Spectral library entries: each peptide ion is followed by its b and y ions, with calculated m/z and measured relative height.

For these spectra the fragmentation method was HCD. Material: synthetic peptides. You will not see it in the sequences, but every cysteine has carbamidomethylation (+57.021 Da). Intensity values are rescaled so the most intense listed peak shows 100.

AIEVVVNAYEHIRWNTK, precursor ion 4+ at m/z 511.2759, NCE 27
147.113: 4.5 <y1>
185.128: 29.6 <b2>
248.160: 1.2 <y2>
314.171: 11.9 <b3>
409.238: 3.7 <y6^2+>
413.239: 11.5 <b4>
416.216: 1.6 <y9^3+>
439.895: 2.5 <y10^3+>
477.767: 4.3 <y7^2+>
477.909: 4.5 <y11^3+>
510.932: 11.8 <y12^3+>
512.308: 8.5 <b5>
542.288: 8.4 <y8^2+>
543.955: 9.0 <y13^3+>
548.283: 1.2 <y4>
576.978: 7.5 <y14^3+>
611.376: 2.3 <b6>
619.992: 6.9 <y15^3+>
623.820: 30.5 <y9^2+>
657.686: 0.6 <y16^3+>
659.339: 35.1 <y10^2+>
704.384: 3.1 <y5>
716.360: 100.0 <y11^2+>
725.419: 0.8 <b7>
765.894: 66.4 <y12^2+>
815.428: 50.2 <y13^2+>
817.468: 1.7 <y6>
864.963: 4.2 <y14^2+>
954.527: 1.3 <y7>
1083.569: 1.3 <y8>

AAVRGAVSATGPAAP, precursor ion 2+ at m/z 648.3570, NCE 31
116.071: 49.3 <y1>
143.081: 2.9 <b2>
187.108: 24.3 <y2>
258.145: 5.0 <y3>
355.198: 3.7 <y4>
356.709: 2.4 <b8^2+>
392.227: 2.8 <b9^2+>
398.251: 1.6 <b4>
442.751: 3.7 <b10^2+>
471.262: 13.1 <b11^2+>
519.788: 58.2 <b12^2+>
526.310: 5.7 <b6>
555.307: 21.8 <b13^2+>
577.320: 2.4 <y13^2+>
584.304: 1.7 <y7>
590.825: 8.2 <b14^2+>
625.378: 28.6 <b7>
712.410: 9.1 <b8>
783.447: 23.6 <b9>
884.495: 31.6 <b10>
941.516: 100.0 <b11>
1038.569: 2.1 <b12>
1109.606: 20.5 <b13>
1180.643: 37.9 <b14>

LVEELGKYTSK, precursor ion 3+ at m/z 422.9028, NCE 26
147.113: 7.8 <y1>
213.160: 13.6 <b2>
234.145: 3.2 <y2>
313.679: 0.9 <y5^2+>
335.193: 2.9 <y3>
342.190: 3.3 <y6^2+>
398.732: 8.1 <y7^2+>
463.253: 10.2 <y8^2+>
471.245: 2.9 <b4>
498.256: 5.8 <y4>
527.774: 100.0 <y9^2+>
577.309: 86.1 <y10^2+>
626.351: 2.4 <y5>
683.372: 13.1 <y6>
796.456: 9.2 <y7>
925.499: 6.6 <y8>
1054.542: 0.9 <y9>